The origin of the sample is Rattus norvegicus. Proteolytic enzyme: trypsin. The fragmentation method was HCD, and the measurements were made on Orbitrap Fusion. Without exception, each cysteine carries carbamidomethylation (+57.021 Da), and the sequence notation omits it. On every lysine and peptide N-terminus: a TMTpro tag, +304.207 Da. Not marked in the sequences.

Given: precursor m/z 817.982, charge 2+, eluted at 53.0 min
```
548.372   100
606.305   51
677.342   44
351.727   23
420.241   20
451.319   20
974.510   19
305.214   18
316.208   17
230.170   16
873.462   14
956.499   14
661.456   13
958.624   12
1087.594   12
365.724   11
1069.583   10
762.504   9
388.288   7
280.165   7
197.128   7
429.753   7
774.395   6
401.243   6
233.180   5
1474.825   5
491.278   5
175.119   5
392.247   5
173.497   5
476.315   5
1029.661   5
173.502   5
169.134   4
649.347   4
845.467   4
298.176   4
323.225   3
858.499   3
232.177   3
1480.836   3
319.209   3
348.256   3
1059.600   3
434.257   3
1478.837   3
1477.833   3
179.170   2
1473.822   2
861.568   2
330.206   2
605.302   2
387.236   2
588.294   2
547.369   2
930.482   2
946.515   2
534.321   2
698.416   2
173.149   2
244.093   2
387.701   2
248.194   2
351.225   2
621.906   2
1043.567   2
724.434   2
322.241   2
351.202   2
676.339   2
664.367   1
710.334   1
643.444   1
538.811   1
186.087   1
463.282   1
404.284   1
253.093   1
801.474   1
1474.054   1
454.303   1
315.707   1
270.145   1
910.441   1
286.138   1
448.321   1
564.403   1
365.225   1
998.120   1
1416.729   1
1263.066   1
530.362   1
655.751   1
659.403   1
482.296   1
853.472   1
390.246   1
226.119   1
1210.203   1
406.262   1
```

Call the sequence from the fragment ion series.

Taking the precursor at m/z 817.982 with its charge of 2+, we get a neutral mass of 1633.949 Da.

y series, read from the C-terminus, starting from water plus a proton (19.018):
y1 451.319: +432.301 = K(+304.21)
y2 548.372: +97.053 = P
y3 661.456: +113.084 = L/I
y4 762.504: +101.048 = T
y5 861.568: +99.064 = V
y6 958.624: +97.056 = P
y7 1029.661: +71.037 = A
What is left from the last y ion to MH+: 605.30 = tentatively D + W, after taking off the terminal +304.21, order unknown

From a start of one proton (1.007), the b ions read from the N-terminal end:
b1 420.241: +419.234 = D with the terminal +304.21
b2 491.278: +71.037 = A
b3 606.305: +115.027 = D
b4 677.342: +71.037 = A
b5 774.395: +97.053 = P
b6 873.462: +99.067 = V
b7 974.510: +101.048 = T
b8 1087.594: +113.084 = L/I
From the final b ion to the whole peptide (MH+ minus water): 529.35 = tentatively K(+304.21) + P, order unknown

Sequence matched: DADAPVTLPK (theoretical mass 1633.954 Da). The mass differences alone cannot distinguish L from I.

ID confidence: 0.99
Interpreted peaks: internal PV-28 = 169.134, internal PV = 197.128, internal PVT-18 = 280.165, internal PVT = 298.176, whole tag = 305.214, a1 = 392.247, b1 = 420.241, y1 = 451.319, a2 = 463.282, b2 = 491.278, y2-18 = 530.362, y2 = 548.372, b3-18 = 588.294, b3 = 606.305, y3-18 = 643.444, a4 = 649.347, y3 = 661.456, b4 = 677.342, y4 = 762.504, b5 = 774.395, a6 = 845.467, y5 = 861.568, b6 = 873.462, a7 = 946.515, b7-18 = 956.499, y6 = 958.624, b7 = 974.510, y7 = 1029.661, a8 = 1059.600, b8-18 = 1069.583, b8 = 1087.594